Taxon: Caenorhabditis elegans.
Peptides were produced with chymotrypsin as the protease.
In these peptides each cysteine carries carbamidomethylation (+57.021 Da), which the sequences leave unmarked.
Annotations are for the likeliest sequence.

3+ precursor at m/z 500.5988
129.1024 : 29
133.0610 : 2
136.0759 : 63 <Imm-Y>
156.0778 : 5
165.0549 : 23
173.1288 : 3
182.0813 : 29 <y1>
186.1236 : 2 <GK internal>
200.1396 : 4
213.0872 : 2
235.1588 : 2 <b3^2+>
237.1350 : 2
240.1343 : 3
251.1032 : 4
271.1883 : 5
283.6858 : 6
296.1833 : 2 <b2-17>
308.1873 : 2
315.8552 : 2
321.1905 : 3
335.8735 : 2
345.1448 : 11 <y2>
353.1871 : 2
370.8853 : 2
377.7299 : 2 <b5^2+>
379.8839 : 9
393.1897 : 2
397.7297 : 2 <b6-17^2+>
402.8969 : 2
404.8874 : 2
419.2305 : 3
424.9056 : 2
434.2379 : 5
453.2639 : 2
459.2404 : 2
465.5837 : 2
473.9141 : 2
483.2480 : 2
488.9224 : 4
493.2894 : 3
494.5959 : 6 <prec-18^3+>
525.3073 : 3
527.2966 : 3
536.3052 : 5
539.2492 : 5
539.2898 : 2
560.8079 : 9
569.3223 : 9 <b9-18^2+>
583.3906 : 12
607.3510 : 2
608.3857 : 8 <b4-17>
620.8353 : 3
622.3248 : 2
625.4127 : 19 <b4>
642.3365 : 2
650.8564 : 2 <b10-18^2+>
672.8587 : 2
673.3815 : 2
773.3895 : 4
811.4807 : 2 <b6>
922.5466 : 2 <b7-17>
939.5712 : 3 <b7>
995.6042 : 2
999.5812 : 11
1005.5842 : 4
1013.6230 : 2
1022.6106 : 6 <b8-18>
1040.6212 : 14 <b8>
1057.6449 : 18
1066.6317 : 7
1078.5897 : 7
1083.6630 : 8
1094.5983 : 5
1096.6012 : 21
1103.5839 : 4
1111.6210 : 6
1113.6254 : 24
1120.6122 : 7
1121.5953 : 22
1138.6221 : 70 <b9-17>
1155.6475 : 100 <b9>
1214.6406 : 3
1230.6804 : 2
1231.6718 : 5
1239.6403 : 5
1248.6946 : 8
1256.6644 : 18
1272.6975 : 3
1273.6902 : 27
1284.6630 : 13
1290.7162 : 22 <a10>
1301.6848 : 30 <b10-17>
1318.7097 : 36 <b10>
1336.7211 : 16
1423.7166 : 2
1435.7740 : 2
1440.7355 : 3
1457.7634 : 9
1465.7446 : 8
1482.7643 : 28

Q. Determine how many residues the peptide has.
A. Residues: 11.

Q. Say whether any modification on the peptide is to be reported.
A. No, none to report.

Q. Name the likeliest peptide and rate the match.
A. RRRREGKTDYY (prob. 99%)

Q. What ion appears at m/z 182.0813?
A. At m/z 182.0813: y1, corresponding to the last residue (Y), charge 1+.

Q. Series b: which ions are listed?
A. b3, b4, b5, b6, b7, b8, b9 and b10.